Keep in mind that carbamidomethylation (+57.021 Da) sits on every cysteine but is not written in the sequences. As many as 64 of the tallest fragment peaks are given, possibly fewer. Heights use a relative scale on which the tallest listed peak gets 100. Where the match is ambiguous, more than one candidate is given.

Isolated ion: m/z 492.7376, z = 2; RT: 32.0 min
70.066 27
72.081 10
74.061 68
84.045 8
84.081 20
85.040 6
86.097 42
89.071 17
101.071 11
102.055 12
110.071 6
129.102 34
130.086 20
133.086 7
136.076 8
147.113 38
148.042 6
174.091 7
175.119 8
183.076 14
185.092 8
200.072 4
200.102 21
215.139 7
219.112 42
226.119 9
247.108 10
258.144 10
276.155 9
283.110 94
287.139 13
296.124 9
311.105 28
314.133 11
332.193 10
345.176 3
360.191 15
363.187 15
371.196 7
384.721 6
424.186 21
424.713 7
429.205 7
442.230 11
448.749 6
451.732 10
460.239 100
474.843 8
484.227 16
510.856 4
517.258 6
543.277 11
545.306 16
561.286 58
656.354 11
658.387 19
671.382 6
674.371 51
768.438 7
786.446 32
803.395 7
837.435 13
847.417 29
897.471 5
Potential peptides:
#1 M(+15.99)YLTPSEK: 0.99
Calculated mass: 983.4634 Da | Error: -2.8 ppm | Share of listed intensity explained: 68% | Neutral mass: 983.461 Da | Order not shown by the fragments: none
Ion assignments:
| m/z | ion |
|---|---|
| 70.07 | imm. P |
| 74.06 | imm. T |
| 84.05 | imm. E-H2O |
| 84.08 | imm. K-NH3 |
| 86.10 | imm. L/I |
| 102.06 | imm. E |
| 129.10 | y1-H2O |
| 130.09 | y1-NH3 |
| 136.08 | imm. Y |
| 147.11 | y1 |
| 185.09 | int(PS) |
| 215.14 | int(LT) |
| 247.11 | b2-CH4SO |
| 258.14 | y2-H2O |
| 276.16 | y2 |
| 283.11 | a2 |
| 296.12 | int(PSE-H2O) |
| 311.11 | b2 |
| 314.13 | int(PSE) |
| 345.18 | y3-H2O |
| 360.19 | b3-CH4SO |
| 363.19 | y3 |
| 424.19 | b3 |
| 442.23 | y4-H2O |
| 460.24 | y4 |
| 484.23 | parent-NH3++ |
| 543.28 | y5-H2O |
| 561.29 | y5 |
| 656.35 | y6-H2O |
| 674.37 | y6 |
| 837.44 | y7 |

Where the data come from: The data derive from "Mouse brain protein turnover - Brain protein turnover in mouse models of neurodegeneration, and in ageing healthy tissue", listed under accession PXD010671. Source species: Mus musculus. Experimental condition: medium: heavy lysine (13C6-lysine) diet. The peptides come from proteins digested with trypsin. Run on Q Exactive, fragmented with HCD.